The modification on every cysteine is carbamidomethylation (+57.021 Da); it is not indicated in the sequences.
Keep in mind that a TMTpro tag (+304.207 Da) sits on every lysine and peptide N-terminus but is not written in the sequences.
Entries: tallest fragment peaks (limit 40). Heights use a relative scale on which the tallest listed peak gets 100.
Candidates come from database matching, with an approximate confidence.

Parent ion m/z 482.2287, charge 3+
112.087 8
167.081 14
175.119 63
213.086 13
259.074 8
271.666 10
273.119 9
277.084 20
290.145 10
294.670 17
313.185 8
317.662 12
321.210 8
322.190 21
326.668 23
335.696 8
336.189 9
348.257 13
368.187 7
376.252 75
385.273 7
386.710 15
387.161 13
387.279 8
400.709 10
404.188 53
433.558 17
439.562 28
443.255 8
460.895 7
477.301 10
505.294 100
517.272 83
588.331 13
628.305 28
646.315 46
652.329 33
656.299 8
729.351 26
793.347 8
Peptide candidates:
1. AEM(+15.99)M(+15.99)ELNDR | near certain, 99%
Chemical formula: C51[13C]7H98N14[15N]2O22S2 | Monoisotopic mass: 1443.6659 Da | Error: -1.1 ppm | Backbone bonds with an ion: 8 of 8 | Protein: Glial fibrillary acidic protein (GFAP, P14136) | Residues: 71-79 | Measured neutral mass: 1443.664 Da | Stretches of unproven order: none
Matched peaks:
m/z 175.119: y1
m/z 290.145: y2
m/z 404.188: y3
m/z 517.272: y4
m/z 646.315: y5
m/z 793.347: y6
m/z 376.252: b1
m/z 505.294: b2
m/z 652.329: b3
m/z 273.119: y2-NH3
m/z 387.161: y3-NH3
m/z 628.305: y5-H2O
m/z 729.351: y6-CH4SO
m/z 588.331: b3-CH4SO
m/z 348.257: a1
m/z 477.301: a2
m/z 460.895: parent-CH4SO^3+
m/z 259.074: int. EM(+15.99)-H2O
m/z 277.084: int. EM(+15.99)
m/z 112.087: imm. R-NH3

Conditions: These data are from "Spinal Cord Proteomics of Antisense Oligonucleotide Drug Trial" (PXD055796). The sample comes from Homo sapiens. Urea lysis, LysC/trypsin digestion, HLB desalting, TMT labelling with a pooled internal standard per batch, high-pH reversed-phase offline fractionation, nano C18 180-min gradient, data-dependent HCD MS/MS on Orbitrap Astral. The sample: run type: fraction series; material: spinal cord tissue; extract: high-pH reversed-phase peptide fraction; fraction: 23. Proteins were cut into peptides with trypsin. Fragment spectra were generated by HCD and measured on Orbitrap Astral.